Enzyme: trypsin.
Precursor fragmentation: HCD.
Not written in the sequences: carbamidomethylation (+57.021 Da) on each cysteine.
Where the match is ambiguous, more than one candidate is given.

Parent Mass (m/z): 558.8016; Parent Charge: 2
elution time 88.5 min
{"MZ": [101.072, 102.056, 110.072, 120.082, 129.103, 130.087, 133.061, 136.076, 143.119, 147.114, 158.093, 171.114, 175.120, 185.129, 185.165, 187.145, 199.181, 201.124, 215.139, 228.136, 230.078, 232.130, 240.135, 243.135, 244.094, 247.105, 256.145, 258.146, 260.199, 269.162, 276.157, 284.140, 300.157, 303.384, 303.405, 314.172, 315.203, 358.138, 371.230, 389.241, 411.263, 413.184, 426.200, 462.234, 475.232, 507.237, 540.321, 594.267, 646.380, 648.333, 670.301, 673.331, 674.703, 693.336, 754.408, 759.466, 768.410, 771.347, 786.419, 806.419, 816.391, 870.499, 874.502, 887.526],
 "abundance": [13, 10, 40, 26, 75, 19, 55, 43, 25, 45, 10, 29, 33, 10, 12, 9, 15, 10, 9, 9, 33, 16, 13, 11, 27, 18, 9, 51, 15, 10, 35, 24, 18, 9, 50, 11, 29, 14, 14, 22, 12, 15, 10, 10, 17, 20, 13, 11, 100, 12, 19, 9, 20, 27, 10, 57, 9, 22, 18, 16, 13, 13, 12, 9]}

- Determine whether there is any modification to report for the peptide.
  None to report.

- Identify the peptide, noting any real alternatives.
  GGDQLSGLIEK (prob. 99%)

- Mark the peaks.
  147.114: y1, 276.157: y2, 389.241: y3, 646.380: y6, 759.466: y7, 887.526: y8, 230.078: b3, 358.138: b4, 129.103: y1-H2O, 130.087: y1-NH3, 258.146: y2-H2O, 371.230: y3-H2O, 870.499: y8-NH3, 101.072: immonium Q, 102.056: immonium E